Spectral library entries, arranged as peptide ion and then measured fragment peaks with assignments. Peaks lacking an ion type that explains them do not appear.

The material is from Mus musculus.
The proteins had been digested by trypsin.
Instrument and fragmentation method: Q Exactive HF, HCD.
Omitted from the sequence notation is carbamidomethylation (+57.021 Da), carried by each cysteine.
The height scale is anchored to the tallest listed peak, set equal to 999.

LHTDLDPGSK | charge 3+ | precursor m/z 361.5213
147.113 173 y1
155.082 150 int PG
194.613 754 y4(2+)
216.135 127 y2-H2O
217.082 48 int TD
223.156 42 a2
229.119 50 int DL
234.145 248 y2
239.115 65 int HT
242.114 189 int PGS
251.150 657 b2
291.166 487 y3
352.198 109 b3
354.141 155 int HTD
370.209 105 y4-H2O
388.219 999 y4
449.215 157 b4-H2O
467.225 743 b4
552.312 180 a5
562.300 89 b5-H2O
580.310 267 b5
677.328 52 b6-H2O
Match confidence: 0.99

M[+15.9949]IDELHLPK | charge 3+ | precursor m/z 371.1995
147.113 377 y1
226.155 236 y2-H2O
227.140 59 y2-NH3
233.132 295 a2
244.166 999 y2
247.658 240 y4(2+)
304.200 151 y5(2+)
312.156 85 b3-CH4SO
349.866 520 precursor-CH4SO(3+)
357.250 413 y3
359.716 177 y6-H2O(2+)
362.183 90 int ELH-H2O
364.235 171 int LHL
365.523 53 precursor-NH3(3+)
380.193 53 int ELH
417.230 60 y7-H2O(2+)
426.235 242 y7(2+)
441.198 272 b4-CH4SO
494.310 127 y4
495.220 212 int DELH
554.283 428 b5-CH4SO
607.394 118 y5
691.343 177 b6-CH4SO
736.437 65 y6
851.463 68 y7
Match confidence: 0.99

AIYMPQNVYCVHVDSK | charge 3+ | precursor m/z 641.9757
147.113 227 y1
157.134 999 a2
185.129 505 b2
234.145 401 y2
340.162 186 int PQN
348.192 489 b3
349.172 179 y3
585.302 218 y5
666.309 133 y11-NH3(2+)
684.374 107 y6
723.346 620 y12(2+)
844.399 213 y7
1007.461 270 y8
1106.530 133 y9
1220.579 139 y10
Match confidence: 0.99

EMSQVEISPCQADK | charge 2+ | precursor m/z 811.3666
233.096 162 a2
261.091 170 b2
329.128 104 int MSQ-H2O
330.112 181 b3-H2O
333.179 96 y3
347.139 146 int MSQ
458.169 174 b4-H2O
557.238 112 b5-H2O
572.213 197 int PCQAD
575.250 118 b5
718.318 944 y6
805.351 999 y7
918.434 455 y8
1029.463 178 y9-H2O
1047.478 960 y9
1146.552 421 y10
Match confidence: 0.99